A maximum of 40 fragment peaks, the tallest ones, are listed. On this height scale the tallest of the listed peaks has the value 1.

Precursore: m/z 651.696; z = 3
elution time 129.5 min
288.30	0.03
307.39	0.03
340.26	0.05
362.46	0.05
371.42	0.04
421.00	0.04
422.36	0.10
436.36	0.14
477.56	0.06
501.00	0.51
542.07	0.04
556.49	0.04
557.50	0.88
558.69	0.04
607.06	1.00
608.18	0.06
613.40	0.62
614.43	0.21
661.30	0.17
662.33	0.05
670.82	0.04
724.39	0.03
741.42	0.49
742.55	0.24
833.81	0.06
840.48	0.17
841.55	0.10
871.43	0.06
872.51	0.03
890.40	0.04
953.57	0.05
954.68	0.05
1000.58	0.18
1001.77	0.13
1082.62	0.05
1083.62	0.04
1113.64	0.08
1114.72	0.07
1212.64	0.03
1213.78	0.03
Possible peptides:
1. [TMT6plex]-VN[Deamidated]GC[Carbamidomethyl]PIELVQPEVLR (fairly confident)
Chemical formula: C83[13C]4H146N21[15N]O26S; Monoisotopic mass: 1952.0604 Da; Bonds covered: 7 of 14; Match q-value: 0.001; Protein: 40S ribosomal protein S16-1 (PAPYR_5594, A0ABQ8UHB8); Species: Paratrimastix pyriformis; Observed mass: 1952.066 Da; Order not fixed by the main ion series: V1-C4, P5-I6, P11-V13, L14-R15
Ions assigned:
b9++ 607.06
b8++ 557.50
y5 613.40
b7++ 501.00
y6 741.42
y6 M+1 742.55
y5 M+1 614.43
b7 1000.58
b4 661.30
y7 840.48
b6++ 436.36
b7 M+1 1001.77
y7 M+1 841.55
b8 1113.64
b8 M+1 1114.72
b6 871.43
y8++ 477.56
b4 M+1 662.33
y8 953.57
y9 1082.62
y6++ 371.42
y7++ 421.00
b10++ 670.82
y9++ 542.07
y2 288.30
y5++ 307.39
b6 M+1 872.51
y6-NH3 724.39
b9 1212.64

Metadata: The sample was taken from Paratrimastix pyriformis. Sample conditions: material: cells; tmt channels: differential centrifugation subcellular fractions (LOPIT). Cleaved with trypsin. Fragment spectra were generated by CID and measured on Orbitrap Fusion. Fragments were measured at unit resolution, so match them within 0.5 m/z.